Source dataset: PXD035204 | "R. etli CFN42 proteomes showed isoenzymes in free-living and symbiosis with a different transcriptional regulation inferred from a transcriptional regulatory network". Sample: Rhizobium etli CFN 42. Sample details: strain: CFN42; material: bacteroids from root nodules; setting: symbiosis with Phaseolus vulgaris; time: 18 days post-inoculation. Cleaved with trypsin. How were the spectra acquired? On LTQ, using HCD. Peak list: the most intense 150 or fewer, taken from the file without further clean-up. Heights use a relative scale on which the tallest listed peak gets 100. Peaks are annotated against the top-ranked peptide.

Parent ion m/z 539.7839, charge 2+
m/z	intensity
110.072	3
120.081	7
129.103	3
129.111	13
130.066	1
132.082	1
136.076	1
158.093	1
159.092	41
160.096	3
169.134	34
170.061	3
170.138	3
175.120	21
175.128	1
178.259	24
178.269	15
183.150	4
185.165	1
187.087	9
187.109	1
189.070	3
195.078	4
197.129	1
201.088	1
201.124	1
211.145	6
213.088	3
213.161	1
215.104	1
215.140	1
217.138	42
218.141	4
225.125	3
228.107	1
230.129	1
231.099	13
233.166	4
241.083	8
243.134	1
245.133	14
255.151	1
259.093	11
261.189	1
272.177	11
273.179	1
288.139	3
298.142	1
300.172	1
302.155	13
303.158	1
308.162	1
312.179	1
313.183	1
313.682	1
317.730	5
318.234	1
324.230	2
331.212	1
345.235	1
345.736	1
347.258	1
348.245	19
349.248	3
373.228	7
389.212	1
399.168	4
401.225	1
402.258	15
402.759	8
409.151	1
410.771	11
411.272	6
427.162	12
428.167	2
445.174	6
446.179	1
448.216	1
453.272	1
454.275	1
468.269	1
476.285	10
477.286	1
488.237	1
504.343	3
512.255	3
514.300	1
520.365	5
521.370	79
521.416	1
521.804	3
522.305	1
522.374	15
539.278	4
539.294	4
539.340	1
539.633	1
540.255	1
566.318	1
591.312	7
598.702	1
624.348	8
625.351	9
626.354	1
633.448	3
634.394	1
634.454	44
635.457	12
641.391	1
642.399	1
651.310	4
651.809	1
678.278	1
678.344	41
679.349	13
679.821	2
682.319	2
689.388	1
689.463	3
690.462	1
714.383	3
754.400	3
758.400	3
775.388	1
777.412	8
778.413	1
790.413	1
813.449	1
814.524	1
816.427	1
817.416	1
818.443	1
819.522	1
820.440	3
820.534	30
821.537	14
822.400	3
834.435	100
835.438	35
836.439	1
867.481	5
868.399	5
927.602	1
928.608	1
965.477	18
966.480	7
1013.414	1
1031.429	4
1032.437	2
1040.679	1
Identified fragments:
y1	175.12
y4	476.29
y5	591.31
y6	678.34
y7	777.41
y7(2+)	389.21
y8	834.44
y9	965.48
b2	245.13
b3	302.16
b4	401.23
y1-17	158.09
y8-18	816.43
y8-17	817.42
a2	217.14
a4	373.23
int(MGV)	288.14
a2 iso1	218.14
b3 iso1	303.16
y4 iso1	477.29
y6 iso1	679.35
y7 iso1	778.41
y8 iso1	835.44
y8 iso2	836.44
y9 iso1	966.48
Top candidate: LMGVSDSTLR, confident, 99%
Modifications: none
Molecular formula: C44H79N13O16S
Calculated monoisotopic mass: 1077.5488 Da
Precursor mass error: +4.1 ppm
Cleavages seen: 7 of 9
Residues whose order the peaks leave open: S7-L9